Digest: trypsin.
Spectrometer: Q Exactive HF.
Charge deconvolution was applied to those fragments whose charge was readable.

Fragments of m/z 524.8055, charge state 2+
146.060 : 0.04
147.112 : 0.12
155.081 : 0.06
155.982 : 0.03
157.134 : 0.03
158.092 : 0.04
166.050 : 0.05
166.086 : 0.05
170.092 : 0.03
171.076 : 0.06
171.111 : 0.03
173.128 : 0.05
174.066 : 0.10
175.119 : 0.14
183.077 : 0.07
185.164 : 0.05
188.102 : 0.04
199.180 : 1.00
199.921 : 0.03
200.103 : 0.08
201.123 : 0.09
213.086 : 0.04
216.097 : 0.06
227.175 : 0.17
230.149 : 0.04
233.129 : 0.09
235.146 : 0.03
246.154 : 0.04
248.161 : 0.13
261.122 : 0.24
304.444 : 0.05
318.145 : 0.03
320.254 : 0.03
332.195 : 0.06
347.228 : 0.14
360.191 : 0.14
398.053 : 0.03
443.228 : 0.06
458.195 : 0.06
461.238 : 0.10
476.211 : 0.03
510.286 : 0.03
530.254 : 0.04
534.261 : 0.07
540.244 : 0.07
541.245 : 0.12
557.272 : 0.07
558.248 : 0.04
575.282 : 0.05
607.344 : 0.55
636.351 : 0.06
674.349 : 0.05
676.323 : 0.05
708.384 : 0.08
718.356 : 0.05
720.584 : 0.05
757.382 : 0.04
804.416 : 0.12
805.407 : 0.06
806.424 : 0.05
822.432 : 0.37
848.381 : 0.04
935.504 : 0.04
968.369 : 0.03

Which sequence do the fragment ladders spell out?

Charge 2+ and m/z 524.8055 put the neutral mass of the precursor at 1047.596 Da.

y series read C-terminus first; origin at water plus a proton (19.018):
y1 147.112: +128.094 = K
y2 248.161: +101.049 = T
y3 347.228: +99.067 = V
y4 510.286: +163.058 = Y
y5 607.344: +97.058 = P
y6 708.384: +101.040 = T
y7 822.432: +114.048 = N
y8 935.504: +113.072 = L/I
Remainder from the last y ion to MH+: 113.10 = L/I

The matching sequence is LINTPYVTK, which has a calculated mass of 1047.596 Da. The mass differences alone cannot distinguish L from I.

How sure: 99%
Fragment annotation: y1 147.11, VT-CO internal 173.13, NT-CO internal 188.10, a2 199.18, VT internal 201.12, NT internal 216.10, b2 227.18, y2-H2O 230.15, PY-CO internal 233.13, y2 248.16, PY internal 261.12, y3 347.23, PYV internal 360.19, TPYV internal 461.24, NTPY internal 476.21, y4 510.29, y5 607.34, y6 708.38, y7-H2O 804.42, y7-NH3 805.41, y7 822.43, y8 935.50